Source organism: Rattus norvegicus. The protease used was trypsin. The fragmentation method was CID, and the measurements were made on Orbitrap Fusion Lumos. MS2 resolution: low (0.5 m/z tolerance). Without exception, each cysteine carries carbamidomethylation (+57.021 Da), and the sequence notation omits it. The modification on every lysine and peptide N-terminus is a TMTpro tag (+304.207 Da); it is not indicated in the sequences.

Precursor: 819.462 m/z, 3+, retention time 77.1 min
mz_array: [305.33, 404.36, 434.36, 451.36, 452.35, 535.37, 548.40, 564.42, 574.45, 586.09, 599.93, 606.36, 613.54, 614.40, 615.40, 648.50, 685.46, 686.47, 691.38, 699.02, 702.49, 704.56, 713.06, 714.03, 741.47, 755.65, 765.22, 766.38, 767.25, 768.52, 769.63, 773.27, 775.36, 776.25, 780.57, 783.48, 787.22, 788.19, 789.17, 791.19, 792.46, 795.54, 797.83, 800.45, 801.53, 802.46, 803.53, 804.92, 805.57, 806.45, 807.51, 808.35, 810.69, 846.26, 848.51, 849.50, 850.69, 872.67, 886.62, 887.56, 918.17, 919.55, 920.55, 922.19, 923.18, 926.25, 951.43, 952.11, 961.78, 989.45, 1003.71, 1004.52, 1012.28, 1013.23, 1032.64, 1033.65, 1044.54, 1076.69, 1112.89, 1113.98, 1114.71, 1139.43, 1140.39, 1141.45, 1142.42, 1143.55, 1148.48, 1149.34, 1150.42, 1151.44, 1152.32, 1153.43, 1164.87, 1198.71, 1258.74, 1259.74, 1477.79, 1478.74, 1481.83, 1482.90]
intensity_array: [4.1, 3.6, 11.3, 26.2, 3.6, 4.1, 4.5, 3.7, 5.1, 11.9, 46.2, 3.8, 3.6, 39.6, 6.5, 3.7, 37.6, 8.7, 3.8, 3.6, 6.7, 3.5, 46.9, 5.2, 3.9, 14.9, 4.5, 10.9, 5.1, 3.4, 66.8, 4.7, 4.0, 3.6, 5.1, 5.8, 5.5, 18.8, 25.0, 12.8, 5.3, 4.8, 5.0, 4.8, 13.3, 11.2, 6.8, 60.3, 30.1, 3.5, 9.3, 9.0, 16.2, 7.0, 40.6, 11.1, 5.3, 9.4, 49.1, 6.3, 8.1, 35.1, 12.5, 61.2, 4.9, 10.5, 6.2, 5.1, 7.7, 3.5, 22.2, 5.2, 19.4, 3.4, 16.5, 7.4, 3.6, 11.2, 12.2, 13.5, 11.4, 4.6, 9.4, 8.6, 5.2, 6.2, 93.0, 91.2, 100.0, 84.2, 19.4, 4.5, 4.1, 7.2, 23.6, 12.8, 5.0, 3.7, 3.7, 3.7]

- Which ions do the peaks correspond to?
  - y1 +K, 451.36
- y2 +Y, 614.40
- y3 +A, 685.46
- y4 +Y, 848.51
- y5 +A, 919.55
- y6 +I, 1032.64
- y8 +PE, 1258.74
- y9^2+ +K, 846.26
- y10^2+ +C, 926.25
- y11^2+ +A, 961.78
- y12^2+ +T, 1012.28
- b2 +ET, 535.37
- b3 +A, 606.36
- b4 +C, 766.38
- b5 +K, 1198.71
- b5^2+, 599.93
- b6^2+ +P, 648.50
- b7^2+ +E, 713.06
- b8^2+ +I, 769.63
- b9^2+ +A, 804.92
- b10^2+ +Y, 886.62
- b11^2+ +A, 922.19
- b12^2+ +Y, 1003.71
- b1 or y1-17, 434.36
- y1 13C, 452.35
- y2 13C, 615.40
- y3 13C, 686.47
- b4 13C, 767.25
- y4 13C, 849.50
- y5 13C, 920.55
- y6 13C, 1033.65
- y8 13C, 1259.74

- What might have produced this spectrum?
  ETACKPEIAYAYK, probability 0.99

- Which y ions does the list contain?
  y1, y2, y3, y4, y5, y6, y8, y9, y10, y11 and y12.

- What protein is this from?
  Complement C5 (C5, P08650), residues 1554 to 1566; number of other genes with the same peptide: 1.